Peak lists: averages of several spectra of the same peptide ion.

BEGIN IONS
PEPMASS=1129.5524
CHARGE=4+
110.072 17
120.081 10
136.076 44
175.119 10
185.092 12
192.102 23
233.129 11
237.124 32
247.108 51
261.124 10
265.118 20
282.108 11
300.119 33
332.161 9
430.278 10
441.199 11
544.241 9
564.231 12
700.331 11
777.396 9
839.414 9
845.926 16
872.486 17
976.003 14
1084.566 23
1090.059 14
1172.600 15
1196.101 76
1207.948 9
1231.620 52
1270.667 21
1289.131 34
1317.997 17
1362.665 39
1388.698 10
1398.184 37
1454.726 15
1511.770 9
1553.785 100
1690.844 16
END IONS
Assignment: YTSPDPYAGVADKELLAFDAPDLDLFHPADVSPDEAIELAAR
Chance of being right: 0.90
Modified residues: none
Chemical formula: C204H304N48O68
Monoisotopic mass: 4514.1806 Da
Explained intensity: 91%
Bond coverage: 18 of 41
Fragment matches: [(110.072, "Imm-H"), (120.081, "Imm-F"), (136.076, "Imm-Y"), (175.119, "y1"), (185.092, "internal SP"), (233.129, "internal PY-28"), (237.124, "a2"), (247.108, "b2-18"), (261.124, "internal PY"), (265.118, "b2"), (282.108, "internal SPD-18"), (300.119, "internal SPD"), (332.161, "internal PYA"), (430.278, "y4"), (441.199, "internal PDLD"), (544.241, "internal PDPYA"), (564.231, "b5"), (777.396, "y15^2"), (845.926, "y16^2"), (872.486, "y8"), (976.003, "y18^2"), (1084.566, "y10"), (1090.059, "y20^2"), (1196.101, "y22^2"), (1231.620, "y23^2"), (1270.667, "y12"), (1289.131, "y24^2"), (1317.997, "y37^3"), (1362.665, "y25^2"), (1388.698, "y39^3"), (1398.184, "y26^2"), (1454.726, "y27^2"), (1553.785, "y15"), (1690.844, "y16")]

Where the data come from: Sample organism: Escherichia coli. Fragmentation = HCD.